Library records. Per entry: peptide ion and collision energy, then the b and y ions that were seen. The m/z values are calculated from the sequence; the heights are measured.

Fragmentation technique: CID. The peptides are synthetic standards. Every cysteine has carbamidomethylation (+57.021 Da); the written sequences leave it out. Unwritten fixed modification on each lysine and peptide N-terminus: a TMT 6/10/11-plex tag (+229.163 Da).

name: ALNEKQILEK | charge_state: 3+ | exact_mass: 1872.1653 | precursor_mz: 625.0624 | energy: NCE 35
(859.545, 100) [y5]
(786.990, 16) [y9(2+)]
(749.456, 21) [b9(2+)]
(731.486, 11) [y4]
(730.448, 12) [y8(2+)]
(684.934, 18) [b8(2+)]
(673.426, 4) [y7(2+)]
(657.377, 9) [b4]
(628.392, 8) [b7(2+)]
(618.402, 14) [y3]
(608.905, 13) [y6(2+)]
(571.850, 29) [b6(2+)]
(528.334, 4) [b3]
(507.821, 14) [b5(2+)]
(505.318, 11) [y2]
(414.291, 4) [b2]
(376.276, 13) [y1]
(301.207, 6) [b1]

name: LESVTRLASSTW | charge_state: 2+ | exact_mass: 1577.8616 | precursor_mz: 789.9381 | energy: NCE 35
(1374.779, 6) [b11]
(1273.731, 13) [b10]
(1236.622, 77) [y11]
(1186.699, 13) [b9]
(1107.579, 100) [y10]
(1099.667, 26) [b8]
(1028.630, 13) [b7]
(1020.547, 29) [y9]
(921.479, 42) [y8]
(915.546, 16) [b6]
(820.431, 13) [y7]
(759.445, 87) [b5]
(687.893, 97) [b11(2+)]
(664.330, 19) [y6]
(658.397, 55) [b4]
(637.369, 81) [b10(2+)]
(618.815, 16) [y11(2+)]
(593.853, 52) [b9(2+)]
(559.329, 39) [b3]
(551.246, 6) [y5]
(550.337, 45) [b8(2+)]
(514.819, 45) [b7(2+)]
(480.209, 10) [y4]
(472.297, 84) [b2]
(461.243, 3) [y8(2+)]
(458.277, 35) [b6(2+)]
(393.177, 6) [y3]
(343.254, 48) [b1]
(306.145, 16) [y2]

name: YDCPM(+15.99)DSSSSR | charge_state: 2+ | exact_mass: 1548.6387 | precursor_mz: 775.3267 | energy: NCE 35
(1042.393, 55) [y9]
(1027.406, 45) [b6]
(765.344, 18) [b4]
(668.291, 18) [b3]
(523.247, 100) [y5]
(508.260, 100) [b2]